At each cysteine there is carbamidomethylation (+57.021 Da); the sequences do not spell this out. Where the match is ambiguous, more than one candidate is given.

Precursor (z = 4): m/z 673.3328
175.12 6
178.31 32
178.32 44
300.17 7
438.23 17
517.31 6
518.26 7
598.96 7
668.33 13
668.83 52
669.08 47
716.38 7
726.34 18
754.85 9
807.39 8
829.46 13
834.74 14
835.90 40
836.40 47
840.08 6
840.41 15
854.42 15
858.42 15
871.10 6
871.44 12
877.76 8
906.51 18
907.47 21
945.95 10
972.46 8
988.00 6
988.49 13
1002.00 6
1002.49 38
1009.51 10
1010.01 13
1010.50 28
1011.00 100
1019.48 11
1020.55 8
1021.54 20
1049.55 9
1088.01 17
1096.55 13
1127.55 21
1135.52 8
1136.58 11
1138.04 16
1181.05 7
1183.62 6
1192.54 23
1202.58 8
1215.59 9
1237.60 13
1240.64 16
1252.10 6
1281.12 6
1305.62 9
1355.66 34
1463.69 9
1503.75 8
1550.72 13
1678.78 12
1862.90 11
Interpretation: TATFM(+15.99)PKPLYGDNGSGMHVHVSISK (0.99)
PTMs: oxidation on M5; Formula: C118H184N32O36S2; Explained intensity: 49%; Bonds covered: 16 of 24; Observed mass: 2689.302 Da
Annotation: 668.83 z13++, 836.40 c16++ isotope, 669.08 parent-NH3++++, 835.90 c16++, 1355.66 c12, 1127.55 z21++, 907.47 c8, 1021.54 z9, 906.51 y8, 726.34 z14++, 1088.01 c20++, 438.23 c4, 1240.64 c11, 858.42 z24+++, 840.41 y23+++ isotope, 854.42 c24+++, 834.74 z23+++, 1237.60 c23++, 668.33 y13-NH3++, 1019.48 c19++, 754.85 z15++, 1020.55 c9, 807.39 c15++, 1181.05 c22++, 1183.62 c10, 1281.12 c24++, 840.08 y23+++, 517.31 z5

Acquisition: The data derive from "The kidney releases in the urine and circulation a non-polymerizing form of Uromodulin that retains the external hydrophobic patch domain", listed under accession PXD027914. The digest was prepared with trypsin. The fragmentation method was EThcD.